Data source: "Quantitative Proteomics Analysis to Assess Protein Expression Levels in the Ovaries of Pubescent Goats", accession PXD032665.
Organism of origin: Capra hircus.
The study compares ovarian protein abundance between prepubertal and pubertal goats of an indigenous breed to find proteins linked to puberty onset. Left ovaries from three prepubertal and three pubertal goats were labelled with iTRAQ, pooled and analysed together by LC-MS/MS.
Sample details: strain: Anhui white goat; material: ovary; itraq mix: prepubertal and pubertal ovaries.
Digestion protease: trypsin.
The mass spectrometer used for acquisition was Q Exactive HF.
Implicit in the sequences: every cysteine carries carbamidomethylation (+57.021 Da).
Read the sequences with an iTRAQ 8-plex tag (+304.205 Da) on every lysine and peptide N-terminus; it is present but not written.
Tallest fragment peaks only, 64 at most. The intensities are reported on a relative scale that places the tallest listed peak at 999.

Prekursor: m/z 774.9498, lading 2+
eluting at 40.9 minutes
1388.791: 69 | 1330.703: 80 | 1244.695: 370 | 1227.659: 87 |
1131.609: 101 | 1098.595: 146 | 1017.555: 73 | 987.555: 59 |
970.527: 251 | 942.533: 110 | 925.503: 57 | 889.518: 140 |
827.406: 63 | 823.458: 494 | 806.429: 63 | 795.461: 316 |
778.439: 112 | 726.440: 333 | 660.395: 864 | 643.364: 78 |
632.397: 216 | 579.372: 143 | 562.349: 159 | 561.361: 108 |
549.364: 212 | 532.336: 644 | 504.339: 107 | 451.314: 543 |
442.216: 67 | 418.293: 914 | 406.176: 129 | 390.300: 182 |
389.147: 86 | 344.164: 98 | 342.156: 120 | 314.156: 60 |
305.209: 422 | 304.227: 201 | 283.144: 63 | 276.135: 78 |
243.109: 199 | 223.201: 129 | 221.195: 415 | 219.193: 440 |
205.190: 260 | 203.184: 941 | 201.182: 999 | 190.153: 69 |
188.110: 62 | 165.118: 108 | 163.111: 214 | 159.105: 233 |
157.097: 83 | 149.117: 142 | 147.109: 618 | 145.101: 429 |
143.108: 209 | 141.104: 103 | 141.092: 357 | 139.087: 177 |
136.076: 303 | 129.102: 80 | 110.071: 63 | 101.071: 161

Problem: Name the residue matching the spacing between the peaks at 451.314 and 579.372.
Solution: For a gap of 128.058, the match is glutamine (Q), with residue mass 128.059.

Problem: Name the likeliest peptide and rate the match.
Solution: LNQYFQK
Posterior probability: 0.99

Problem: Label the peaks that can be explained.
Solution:
* 451.314 = y(1)
* 579.372 = y(2)
* 726.440 = y(3)
* 889.518 = y(4)
* 1017.555 = y(5)
* 1131.609 = y(6)
* 418.293 = b(1)
* 532.336 = b(2)
* 660.395 = b(3)
* 823.458 = b(4)
* 970.527 = b(5)
* 1098.595 = b(6)
* 561.361 = y(2)-18
* 562.349 = y(2)-17
* 643.364 = b(3)-17
* 806.429 = b(4)-17
* 390.300 = a(1)
* 504.339 = a(2)
* 632.397 = a(3)
* 795.461 = a(4)
* 942.533 = a(5)
* 101.071 = imm. Q
* 136.076 = imm. Y
* 305.209 = tag ion